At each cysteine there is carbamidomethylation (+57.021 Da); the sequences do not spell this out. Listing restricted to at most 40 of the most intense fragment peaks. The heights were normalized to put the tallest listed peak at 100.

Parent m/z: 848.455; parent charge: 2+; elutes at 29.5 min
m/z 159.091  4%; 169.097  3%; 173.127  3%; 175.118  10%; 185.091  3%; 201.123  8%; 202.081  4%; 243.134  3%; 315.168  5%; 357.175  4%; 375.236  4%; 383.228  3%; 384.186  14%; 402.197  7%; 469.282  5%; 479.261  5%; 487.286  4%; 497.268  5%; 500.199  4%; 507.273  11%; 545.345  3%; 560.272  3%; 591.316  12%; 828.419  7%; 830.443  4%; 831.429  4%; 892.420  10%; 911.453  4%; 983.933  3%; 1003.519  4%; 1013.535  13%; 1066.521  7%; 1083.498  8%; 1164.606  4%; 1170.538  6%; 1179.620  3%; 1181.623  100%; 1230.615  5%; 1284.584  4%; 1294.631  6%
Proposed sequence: SLNSLPAPNQEGISIR, probability 0.99
Modifications: none
Chemical formula: C72H122N22O25
Theoretical neutral mass: 1694.8951 Da
Matched intensity: 65%
Cleavages seen: 8 of 15
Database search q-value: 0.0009
Precursor neutral mass: 1694.895 Da
Residues the ladder does not order: S1-L2, P6-A7, P8-E11, G12-I13, S14-I15
Ions assigned:
175.12	y1
375.24	y3
545.35	y5
1013.54	y9
507.27	y9²⁺
1181.62	y11
591.32	y11²⁺
201.12	b2
315.17	b3
402.20	b4
1164.61	y11-NH3
384.19	b4-H2O
497.27	b5-H2O
173.13	a2
169.10	int PA
202.08	int NS

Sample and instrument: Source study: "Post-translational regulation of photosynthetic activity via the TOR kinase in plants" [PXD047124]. The sample was sourced from Nicotiana benthamiana. Sample details: material: leaf; treatment: biotin labelling; time: 30 min; extract: streptavidin enrichment of biotinylated proteins. The enzyme used for digestion was trypsin. Fragmentation by HCD; spectra measured on Q Exactive.